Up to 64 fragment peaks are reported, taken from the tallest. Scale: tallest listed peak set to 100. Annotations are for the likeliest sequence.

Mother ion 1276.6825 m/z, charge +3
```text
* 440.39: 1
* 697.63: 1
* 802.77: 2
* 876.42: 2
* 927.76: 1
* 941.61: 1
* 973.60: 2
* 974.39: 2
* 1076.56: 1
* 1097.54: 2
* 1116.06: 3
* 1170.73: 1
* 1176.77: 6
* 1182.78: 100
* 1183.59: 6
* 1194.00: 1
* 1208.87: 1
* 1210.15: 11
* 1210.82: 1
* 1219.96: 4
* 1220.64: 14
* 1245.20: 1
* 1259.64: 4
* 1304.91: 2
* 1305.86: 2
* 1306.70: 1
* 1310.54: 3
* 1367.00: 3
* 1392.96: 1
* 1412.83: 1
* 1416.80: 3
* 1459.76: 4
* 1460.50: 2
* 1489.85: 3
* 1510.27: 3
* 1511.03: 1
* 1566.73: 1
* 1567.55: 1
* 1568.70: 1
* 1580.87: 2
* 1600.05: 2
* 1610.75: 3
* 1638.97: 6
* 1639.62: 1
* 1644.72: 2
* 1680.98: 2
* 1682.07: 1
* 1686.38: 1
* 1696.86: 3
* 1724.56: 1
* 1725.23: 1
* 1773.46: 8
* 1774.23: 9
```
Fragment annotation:
ion	m/z
y20^2	1116.06
y22^2	1210.15
y23^2	1259.64
y24^2	1310.54
y27^2	1459.76
y30^2	1610.75
y31^2	1638.97
y34^3	1182.78
Proposed peptide: GLLPGNGSLTSVLTVSTGVQPVFIGKPESIIMEQ(deam)AMR - 40%; GLLPGNGSLTSVLTVSTGVQ(deam)PVFIGKPESIIMEQAMR - 35%
Measured neutral mass: 3827.026 Da

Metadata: Sample species: Bacillus subtilis subsp. subtilis str. 168. Experimental condition: strain: 168 trp+; material: cells; extract: trypsin digest; method: LTQ Orbitrap Elite, CID. Cleavage enzyme: trypsin. The fragments were produced by CID. Fragment tolerance: 0.5 m/z.